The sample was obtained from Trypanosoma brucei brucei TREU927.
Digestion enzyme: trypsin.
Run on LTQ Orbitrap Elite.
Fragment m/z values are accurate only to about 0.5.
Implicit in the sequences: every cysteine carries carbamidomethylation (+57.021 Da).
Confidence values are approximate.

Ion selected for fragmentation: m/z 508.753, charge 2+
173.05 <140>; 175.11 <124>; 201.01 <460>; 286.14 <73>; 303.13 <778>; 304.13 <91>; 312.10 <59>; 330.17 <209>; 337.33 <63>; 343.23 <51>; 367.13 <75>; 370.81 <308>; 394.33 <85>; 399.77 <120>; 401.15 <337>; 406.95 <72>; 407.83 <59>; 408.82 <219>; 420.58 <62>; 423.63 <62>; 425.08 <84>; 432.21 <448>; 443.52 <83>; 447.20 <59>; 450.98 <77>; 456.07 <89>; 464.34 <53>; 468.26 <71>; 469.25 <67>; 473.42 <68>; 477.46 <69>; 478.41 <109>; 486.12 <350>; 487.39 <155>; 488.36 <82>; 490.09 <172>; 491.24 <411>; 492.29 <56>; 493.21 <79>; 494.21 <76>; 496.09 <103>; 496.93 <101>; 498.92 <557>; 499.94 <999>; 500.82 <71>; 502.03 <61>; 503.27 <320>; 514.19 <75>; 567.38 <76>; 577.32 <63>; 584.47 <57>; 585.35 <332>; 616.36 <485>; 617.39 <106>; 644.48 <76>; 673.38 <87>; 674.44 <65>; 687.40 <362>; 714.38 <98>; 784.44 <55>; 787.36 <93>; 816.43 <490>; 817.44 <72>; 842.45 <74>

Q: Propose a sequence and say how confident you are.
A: AEEALAEQR (99%)

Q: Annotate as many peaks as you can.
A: 499.94 p-H2O++, 303.13 y2, 816.43 y7, 616.36 y5, 201.01 b2, 432.21 y3, 687.40 y6, 401.15 b4, 585.35 b6, 503.27 y4, 408.82 y7++, 330.17 b3, 173.05 a2, 175.11 y1, 399.77 y7-H2O++, 617.39 y5 iso1, 714.38 b7, 567.38 b6-H2O, 514.19 b5, 842.45 b8, 286.14 y2-NH3, 817.44 y7 iso1, 473.42 y8++, 312.10 b3-H2O

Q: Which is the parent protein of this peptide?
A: Uncharacterized protein (Tb05.45E22.420, Q57Z37), residues 120 to 128.

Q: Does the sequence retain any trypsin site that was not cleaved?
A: It has none.

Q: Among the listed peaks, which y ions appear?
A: y1, y2, y3, y4, y5, y6, y7 and y8.